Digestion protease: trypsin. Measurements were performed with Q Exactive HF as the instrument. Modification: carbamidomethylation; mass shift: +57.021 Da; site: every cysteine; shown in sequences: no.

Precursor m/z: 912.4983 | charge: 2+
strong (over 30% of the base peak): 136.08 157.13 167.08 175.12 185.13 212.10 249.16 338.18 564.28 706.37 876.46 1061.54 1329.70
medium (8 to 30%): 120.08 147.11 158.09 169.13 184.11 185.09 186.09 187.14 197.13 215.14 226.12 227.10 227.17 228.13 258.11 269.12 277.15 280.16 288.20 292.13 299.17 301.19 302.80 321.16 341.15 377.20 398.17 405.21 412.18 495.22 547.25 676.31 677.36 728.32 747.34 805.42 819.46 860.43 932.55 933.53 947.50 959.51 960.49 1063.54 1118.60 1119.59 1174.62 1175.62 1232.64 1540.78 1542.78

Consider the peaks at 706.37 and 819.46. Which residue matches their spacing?
The observed gap, 113.09, agrees with the residue mass of leucine or isoleucine (L/I), 113.08.

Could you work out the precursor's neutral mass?
1822.982 Da = 2 × (m/z − 1.00728).

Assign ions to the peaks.
120.08 is F immonium, 157.13 is a2, 158.09 is y1-NH3, 175.12 is y1, 185.13 is b2, 269.12 is int. PNG, 398.17 is int. PNGE, 706.37 is y6, 819.46 is y7, 932.55 is y8, 1118.60 is b11, 1232.64 is y11, 1329.70 is y12, 1540.78 is y14

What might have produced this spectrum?
AIVPNPNGELLPGMFVR (99%)
Probably mixed in: AGEMDFDVVIASPDAMR, 2+, precursor 912.42. Ions: 258.11 is b3, 377.20 is y3, 676.31 is y6, 860.43 is y8